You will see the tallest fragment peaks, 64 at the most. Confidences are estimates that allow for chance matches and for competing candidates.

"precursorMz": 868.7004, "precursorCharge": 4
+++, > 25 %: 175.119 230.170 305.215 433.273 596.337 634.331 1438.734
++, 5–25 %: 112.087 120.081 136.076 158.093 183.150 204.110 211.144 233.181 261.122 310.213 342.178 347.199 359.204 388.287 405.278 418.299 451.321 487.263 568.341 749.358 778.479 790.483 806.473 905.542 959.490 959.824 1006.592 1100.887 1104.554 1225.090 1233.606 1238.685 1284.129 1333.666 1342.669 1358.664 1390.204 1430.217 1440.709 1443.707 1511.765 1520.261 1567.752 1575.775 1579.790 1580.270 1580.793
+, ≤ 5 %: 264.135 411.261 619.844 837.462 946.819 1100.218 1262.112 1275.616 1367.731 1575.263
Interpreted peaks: 112.087 = immonium R-NH3, 120.081 = immonium F, 136.076 = immonium Y, 158.093 = y(1)-NH3, 175.119 = y(1), 183.150 = PL-CO internal, 211.144 = PL internal, 261.122 = YP internal, 305.215 = cleaved tag, 310.213 = PLV internal, 342.178 = y(3)-NH3, 359.204 = y(3), 405.278 = a(1), 411.261 = PLVT internal, 433.273 = b(1), 487.263 = y(4), 568.341 = a(2), 596.337 = b(2), 619.844 = y(8)^2, 634.331 = y(5), 749.358 = y(6), 778.479 = a(4), 806.473 = b(4), 905.542 = b(5), 946.819 = b(19)^3, 959.490 = y(22)^3, 959.824 = y(22)^3 isotope, 1006.592 = b(6), 1225.090 = y(18)-NH3^2, 1233.606 = y(18)^2, 1238.685 = y(8), 1275.616 = y(19)-NH3^2, 1284.129 = y(19)^2, 1333.666 = y(20)^2, 1367.731 = y(9), 1390.204 = y(21)^2, 1430.217 = y(22)-NH3^2, 1438.734 = y(22)^2, 1520.261 = y(23)^2
Best match: [TMTpro]-QYPLVTPNEERNVMEEGK[TMTpro]DFQPSR 99%
Mods: a TMTpro tag on the N-terminus and a TMTpro tag on K18 | Molecular formula: C139[13C]14H241N37[15N]4O48S | Precursor mass error: -0.7 ppm | Matched intensity: 74% | From protein: Coatomer subunit beta' (COPB2, P35606) | Residues: 823-846 | Neutral mass: 3470.772 Da | Order not fixed by the main ion series: P7-E15, G17-K18, P22-S23

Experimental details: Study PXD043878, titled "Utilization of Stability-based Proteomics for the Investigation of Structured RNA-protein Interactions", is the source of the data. The biological material was derived from Homo sapiens. Experimental condition: strain: LNCaP; material: nuclear lysate. The digest was prepared with trypsin. Mass spectrometer Orbitrap Exploris 480, fragmentation HCD.